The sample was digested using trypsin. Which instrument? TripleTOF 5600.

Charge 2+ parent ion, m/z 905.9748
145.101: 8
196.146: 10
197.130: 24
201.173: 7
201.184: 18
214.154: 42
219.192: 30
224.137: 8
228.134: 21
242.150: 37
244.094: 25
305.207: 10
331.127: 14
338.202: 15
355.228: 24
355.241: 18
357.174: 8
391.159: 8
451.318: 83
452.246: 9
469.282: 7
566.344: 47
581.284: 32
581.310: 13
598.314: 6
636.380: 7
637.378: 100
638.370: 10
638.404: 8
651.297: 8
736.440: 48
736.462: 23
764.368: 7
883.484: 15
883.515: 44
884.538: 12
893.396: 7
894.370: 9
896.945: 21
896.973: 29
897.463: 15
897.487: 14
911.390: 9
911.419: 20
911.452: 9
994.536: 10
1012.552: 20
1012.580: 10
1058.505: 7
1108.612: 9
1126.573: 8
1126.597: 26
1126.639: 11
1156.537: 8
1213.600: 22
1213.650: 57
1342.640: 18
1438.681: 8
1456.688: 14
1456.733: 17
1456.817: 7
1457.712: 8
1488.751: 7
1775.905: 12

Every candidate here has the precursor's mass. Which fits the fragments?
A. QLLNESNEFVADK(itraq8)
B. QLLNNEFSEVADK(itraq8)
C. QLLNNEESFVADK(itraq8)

A
Matched b and y ions per candidate: 13 for A, 8 for B and 9 for C.

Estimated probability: 99%
Peak assignments:
214.154 → a2
224.137 → b2-H2O
228.134 → int LN
242.150 → b2
244.094 → int NE
338.202 → b3-NH3
355.228 → b3
357.174 → int LNE
391.159 → int NEF
451.318 → y1
452.246 → b4-NH3
469.282 → b4
566.344 → y2
581.284 → b5-NH3
598.314 → b5
637.378 → y3
736.440 → y4
883.515 → y5
896.973 → precursor-H2O++
897.463 → precursor-NH3++
911.419 → b8-NH3
994.536 → y6-H2O
1012.552 → y6
1108.612 → y7-H2O
1126.597 → y7
1156.537 → b10-H2O
1213.650 → y8
1342.640 → b12-H2O
1438.681 → y10-H2O
1456.733 → y10